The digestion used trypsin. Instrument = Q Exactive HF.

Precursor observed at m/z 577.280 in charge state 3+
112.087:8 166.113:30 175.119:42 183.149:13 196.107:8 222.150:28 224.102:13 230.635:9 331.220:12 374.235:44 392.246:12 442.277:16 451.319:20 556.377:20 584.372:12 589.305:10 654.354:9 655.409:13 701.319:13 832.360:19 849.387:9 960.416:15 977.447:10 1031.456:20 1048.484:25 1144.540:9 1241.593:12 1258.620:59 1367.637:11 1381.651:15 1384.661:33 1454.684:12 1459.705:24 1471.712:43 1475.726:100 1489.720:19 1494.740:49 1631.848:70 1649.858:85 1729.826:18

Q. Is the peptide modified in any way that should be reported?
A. Yes. Mods: a TMTpro tag on the N-terminus and phosphorylation on S1.

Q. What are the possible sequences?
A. [+304.2071]-S[+79.9663]PLAQMEEERR
Conf.: 0.99
Other contenders: none

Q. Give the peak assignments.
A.
m/z 175.12: y1
m/z 331.22: y2
m/z 166.11: y2++
m/z 230.64: y3++
m/z 589.31: y4
m/z 849.39: y6
m/z 977.45: y7
m/z 1048.48: y8
m/z 1258.62: y10
m/z 701.32: y5-NH3
m/z 832.36: y6-NH3
m/z 960.42: y7-NH3
m/z 1031.46: y8-NH3
m/z 1144.54: y9-NH3
m/z 1241.59: y10-NH3
m/z 584.37: b3-H3PO4
m/z 655.41: b4-H3PO4
m/z 654.35: a3
m/z 1729.83: precursor
m/z 112.09: imm(R-NH3)

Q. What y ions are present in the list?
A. y1, y2, y3, y4, y6, y7, y8 and y10.